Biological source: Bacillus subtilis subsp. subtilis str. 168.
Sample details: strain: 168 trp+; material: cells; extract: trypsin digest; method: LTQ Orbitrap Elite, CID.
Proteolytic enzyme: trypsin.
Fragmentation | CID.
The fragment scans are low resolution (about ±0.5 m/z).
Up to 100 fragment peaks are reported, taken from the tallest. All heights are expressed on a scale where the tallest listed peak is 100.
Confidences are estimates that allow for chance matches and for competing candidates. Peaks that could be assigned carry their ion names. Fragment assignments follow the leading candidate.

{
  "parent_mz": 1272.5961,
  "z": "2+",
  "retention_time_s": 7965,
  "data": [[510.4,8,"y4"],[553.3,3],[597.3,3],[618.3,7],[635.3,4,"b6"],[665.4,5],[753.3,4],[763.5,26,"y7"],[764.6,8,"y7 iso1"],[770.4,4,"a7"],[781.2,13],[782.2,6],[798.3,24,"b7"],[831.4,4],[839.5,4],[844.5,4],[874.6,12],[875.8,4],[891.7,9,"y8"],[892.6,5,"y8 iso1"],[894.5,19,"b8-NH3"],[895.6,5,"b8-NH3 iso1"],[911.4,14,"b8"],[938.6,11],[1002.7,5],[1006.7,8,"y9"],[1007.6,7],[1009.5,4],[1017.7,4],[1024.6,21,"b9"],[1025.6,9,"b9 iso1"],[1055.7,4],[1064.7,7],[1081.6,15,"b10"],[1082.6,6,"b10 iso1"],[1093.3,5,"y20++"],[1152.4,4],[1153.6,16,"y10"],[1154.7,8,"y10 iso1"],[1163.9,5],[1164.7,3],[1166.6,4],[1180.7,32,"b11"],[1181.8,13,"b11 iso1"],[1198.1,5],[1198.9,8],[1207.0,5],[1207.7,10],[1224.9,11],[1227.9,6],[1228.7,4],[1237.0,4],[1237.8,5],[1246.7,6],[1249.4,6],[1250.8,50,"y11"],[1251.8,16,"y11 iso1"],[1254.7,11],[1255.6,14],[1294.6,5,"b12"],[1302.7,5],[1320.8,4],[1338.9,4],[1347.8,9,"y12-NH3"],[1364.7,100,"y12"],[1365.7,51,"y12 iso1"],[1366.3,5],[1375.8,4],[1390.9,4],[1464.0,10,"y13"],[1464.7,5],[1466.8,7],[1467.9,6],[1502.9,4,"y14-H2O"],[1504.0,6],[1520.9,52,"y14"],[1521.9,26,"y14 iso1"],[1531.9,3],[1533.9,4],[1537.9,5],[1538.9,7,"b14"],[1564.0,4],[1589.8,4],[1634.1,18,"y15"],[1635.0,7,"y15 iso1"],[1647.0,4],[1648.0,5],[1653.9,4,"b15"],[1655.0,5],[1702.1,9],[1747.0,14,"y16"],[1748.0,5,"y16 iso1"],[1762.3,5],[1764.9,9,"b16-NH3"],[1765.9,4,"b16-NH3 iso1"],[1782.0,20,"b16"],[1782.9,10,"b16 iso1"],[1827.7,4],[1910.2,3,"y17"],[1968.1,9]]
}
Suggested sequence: (+57.02)-AC(+57.02)AMSGYLLGVNPFDQPGVEAYK, 55%; else something else, 45%
Observed mass: 2543.178 Da